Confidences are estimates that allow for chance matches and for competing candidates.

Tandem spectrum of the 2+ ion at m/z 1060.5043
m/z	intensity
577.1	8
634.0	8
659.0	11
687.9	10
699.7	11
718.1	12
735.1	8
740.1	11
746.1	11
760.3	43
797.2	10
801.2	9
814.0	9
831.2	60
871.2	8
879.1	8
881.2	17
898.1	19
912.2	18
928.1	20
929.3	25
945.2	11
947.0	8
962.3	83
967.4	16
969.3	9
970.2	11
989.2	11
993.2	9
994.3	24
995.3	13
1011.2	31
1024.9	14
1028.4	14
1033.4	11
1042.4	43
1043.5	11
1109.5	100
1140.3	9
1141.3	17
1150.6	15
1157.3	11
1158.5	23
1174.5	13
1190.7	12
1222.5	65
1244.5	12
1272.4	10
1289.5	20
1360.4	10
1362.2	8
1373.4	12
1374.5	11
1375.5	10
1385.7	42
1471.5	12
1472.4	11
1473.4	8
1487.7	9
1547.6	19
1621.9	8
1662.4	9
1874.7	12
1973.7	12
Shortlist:
- VYDDNQYLFMATENGLVK, 0.99
PTMs: none
Formula: C95H142N22O31S
Monoisotopic mass: 2118.9932 Da
Error: +0.4 ppm
Share of listed intensity explained: 58%
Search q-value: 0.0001
Observed mass: 2118.994 Da
Peak assignments: y6 (659.0) | b6-NH3 (718.1) | b6 (735.1) | y7 (760.3) | y8 (831.2) | b7-NH3 (881.2) | b7 (898.1) | y16^2+ (929.3) | y9 (962.3) | b8-H2O (993.2) | b8-NH3 (994.3) | b8-NH3 iso1 (995.3) | b8 or y17^2+ (1011.2) | y10 (1109.5) | b9-H2O (1140.3) | b9-NH3 (1141.3) | b9 (1158.5) | y11 (1222.5) | b10-NH3 (1272.4) | b10 (1289.5) | b11 (1360.4) | y12 (1385.7) | b16 (1874.7) | b17 (1973.7)

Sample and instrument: Protease: trypsin. Recorded with CID fragmentation (instrument: Orbitrap Fusion Lumos). MS2 resolution: low (0.5 m/z tolerance).